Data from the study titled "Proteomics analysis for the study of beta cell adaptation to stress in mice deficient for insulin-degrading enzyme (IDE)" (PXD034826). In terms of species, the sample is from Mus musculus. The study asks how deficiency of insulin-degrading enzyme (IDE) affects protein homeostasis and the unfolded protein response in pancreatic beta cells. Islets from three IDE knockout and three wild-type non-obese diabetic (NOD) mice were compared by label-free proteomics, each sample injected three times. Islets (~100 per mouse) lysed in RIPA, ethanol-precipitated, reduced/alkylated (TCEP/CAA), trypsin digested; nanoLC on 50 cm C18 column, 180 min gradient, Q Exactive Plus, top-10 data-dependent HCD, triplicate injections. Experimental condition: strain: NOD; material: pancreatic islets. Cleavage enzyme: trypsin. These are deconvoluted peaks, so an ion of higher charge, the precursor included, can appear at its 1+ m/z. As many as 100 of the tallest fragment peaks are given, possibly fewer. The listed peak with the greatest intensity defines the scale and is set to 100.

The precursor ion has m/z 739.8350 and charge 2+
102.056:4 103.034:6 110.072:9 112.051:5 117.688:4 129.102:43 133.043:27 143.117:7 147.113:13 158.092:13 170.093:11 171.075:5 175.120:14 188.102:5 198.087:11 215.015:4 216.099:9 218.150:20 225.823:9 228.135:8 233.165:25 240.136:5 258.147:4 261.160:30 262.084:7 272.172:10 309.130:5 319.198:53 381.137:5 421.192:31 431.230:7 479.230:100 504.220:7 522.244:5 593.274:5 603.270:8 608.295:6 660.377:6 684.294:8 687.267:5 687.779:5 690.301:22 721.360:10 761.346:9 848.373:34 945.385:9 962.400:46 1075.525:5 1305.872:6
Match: ASGSTLNSASGNC(cam)PR (99%)
PTMs: carbamidomethylation on C13; Molecular formula: C56H95N21O24S; Monoisotopic mass: 1477.6580 Da; Explained intensity: 24%; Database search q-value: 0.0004; Protein: DDB1- and CUL4-associated factor 5 (Dcaf5, Q80T85); Position in protein: 804-818; Order not fixed by the main ion series: A1-G3, S4-N7, G11-C13
Identified fragments:
- imm(C(cam)), 133.043
- y1-NH3, 158.092
- y1, 175.120
- a3, 188.102
- b3-H2O, 198.087
- b3, 216.099
- y2, 272.172
- y5, 603.270
- y6, 690.301
- y7, 761.346
- y8, 848.373
- y9-NH3, 945.385